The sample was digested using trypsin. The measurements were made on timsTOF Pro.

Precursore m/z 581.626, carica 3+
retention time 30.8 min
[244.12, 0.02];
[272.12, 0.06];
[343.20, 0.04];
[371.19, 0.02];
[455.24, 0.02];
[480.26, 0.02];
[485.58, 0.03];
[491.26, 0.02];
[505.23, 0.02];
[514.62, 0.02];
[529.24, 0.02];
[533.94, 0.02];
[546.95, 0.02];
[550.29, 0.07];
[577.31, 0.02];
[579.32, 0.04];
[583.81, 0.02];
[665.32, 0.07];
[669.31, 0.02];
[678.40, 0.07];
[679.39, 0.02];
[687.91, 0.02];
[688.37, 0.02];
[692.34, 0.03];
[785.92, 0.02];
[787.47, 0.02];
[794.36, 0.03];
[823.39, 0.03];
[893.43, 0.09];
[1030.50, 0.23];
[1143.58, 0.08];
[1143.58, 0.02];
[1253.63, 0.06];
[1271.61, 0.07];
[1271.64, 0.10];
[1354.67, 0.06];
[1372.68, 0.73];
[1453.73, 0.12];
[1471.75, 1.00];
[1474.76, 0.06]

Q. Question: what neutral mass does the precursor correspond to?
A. 1741.856 Da, found by subtracting 1.00728 from the m/z and multiplying the difference by 3.

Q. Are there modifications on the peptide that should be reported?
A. No, none to report.

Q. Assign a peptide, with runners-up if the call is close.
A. DGVVTQLHVEDAGQFK
Certainty: almost certain, 99%
Alternative assignments: n/a

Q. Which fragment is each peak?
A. 244.12 -> a3, 272.12 -> b3, 343.20 -> a4, 371.19 -> b4, 491.26 -> y13^3, 550.29 -> y5, 665.32 -> y6, 785.92 -> y14^2, 794.36 -> y7, 893.43 -> y8, 1030.50 -> y9, 1143.58 -> y10, 1253.63 -> y11-H2O, 1271.64 -> y11, 1354.67 -> y12-H2O, 1372.68 -> y12, 1453.73 -> y13-H2O, 1471.75 -> y13